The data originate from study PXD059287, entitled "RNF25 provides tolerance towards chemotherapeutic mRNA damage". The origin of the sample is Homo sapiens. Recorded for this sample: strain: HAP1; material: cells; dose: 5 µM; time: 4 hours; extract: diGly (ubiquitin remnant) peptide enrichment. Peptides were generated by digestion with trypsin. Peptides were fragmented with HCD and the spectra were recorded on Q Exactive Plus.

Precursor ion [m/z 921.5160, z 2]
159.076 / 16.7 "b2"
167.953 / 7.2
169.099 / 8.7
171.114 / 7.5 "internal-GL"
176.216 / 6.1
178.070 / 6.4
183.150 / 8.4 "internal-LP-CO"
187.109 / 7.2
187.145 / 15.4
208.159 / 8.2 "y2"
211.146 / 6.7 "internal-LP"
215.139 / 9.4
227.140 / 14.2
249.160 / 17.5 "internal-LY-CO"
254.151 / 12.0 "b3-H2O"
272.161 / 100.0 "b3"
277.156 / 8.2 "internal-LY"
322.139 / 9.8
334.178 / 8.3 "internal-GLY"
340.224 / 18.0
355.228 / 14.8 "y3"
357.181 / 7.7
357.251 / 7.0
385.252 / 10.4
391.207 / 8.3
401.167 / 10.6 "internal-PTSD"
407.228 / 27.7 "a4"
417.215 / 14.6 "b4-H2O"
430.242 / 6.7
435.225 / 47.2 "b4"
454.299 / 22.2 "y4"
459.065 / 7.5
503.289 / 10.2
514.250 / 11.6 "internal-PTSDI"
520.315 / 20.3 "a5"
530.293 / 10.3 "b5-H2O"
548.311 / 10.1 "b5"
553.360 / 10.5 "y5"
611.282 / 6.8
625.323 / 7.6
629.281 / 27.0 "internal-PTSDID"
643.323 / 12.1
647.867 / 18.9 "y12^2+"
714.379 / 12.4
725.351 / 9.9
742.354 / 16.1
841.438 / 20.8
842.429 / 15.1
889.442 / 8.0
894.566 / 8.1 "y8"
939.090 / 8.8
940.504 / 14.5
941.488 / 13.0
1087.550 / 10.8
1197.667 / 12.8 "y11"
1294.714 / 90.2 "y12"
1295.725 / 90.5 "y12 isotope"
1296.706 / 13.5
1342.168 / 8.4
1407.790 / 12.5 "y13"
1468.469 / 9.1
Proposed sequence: TGLYLPTSDIDLVVFGK(+4.03)
Confidence: 99%
Runners-up: nothing close
Modified residues: a SILAC label on K17
Theoretical neutral mass: 1841.0124 Da
Residues the ladder does not order: T1-G2, T7-D9, I10-L12, G16-K17